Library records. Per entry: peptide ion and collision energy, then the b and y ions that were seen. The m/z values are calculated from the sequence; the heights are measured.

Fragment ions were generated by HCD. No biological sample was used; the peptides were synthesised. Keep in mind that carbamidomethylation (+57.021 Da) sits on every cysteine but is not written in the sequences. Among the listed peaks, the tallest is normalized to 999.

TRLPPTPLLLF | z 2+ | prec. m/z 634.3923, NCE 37
166.086 210 y1
258.156 80 b2
279.170 230 y2
333.700 40 b6²⁺
371.240 110 b3
382.227 180 b7²⁺
438.769 110 b8²⁺
468.293 40 b4
495.311 50 b9²⁺
666.393 569 b6
876.530 999 b8
897.544 30 y8
989.614 500 b9
1102.698 40 b10

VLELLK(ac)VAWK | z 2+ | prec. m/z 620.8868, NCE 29
147.113 240 y1
213.160 719 b2
333.192 250 y2
342.202 360 b3
404.229 220 y3
450.289 60 y7²⁺
455.286 60 b4
503.298 170 y4
673.403 519 y5
786.487 529 y6
899.571 569 y7
1028.614 999 y8
1141.698 120 y9

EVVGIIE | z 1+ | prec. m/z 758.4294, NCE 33
148.060 70 y1
229.118 440 b2
261.145 529 y2
328.187 200 b3
385.208 999 b4
498.292 420 b5

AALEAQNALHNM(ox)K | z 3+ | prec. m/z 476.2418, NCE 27
143.081 320 b2
147.113 30 y1
256.166 110 b3
294.148 30 y2
365.189 10 y6²⁺
385.208 30 b4
408.191 110 y3
422.211 50 y7²⁺
486.240 100 y8²⁺
521.759 929 y9²⁺
545.250 200 y4
586.280 999 y10²⁺
642.822 959 y11²⁺
658.334 110 y5
678.340 190 y12²⁺
729.371 70 y6
843.414 130 y7
971.473 30 y8
1042.510 50 y9

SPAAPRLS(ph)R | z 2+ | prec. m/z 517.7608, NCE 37
175.119 999 y1
185.092 559 b2
256.129 829 b3
327.166 380 b4
708.355 120 y5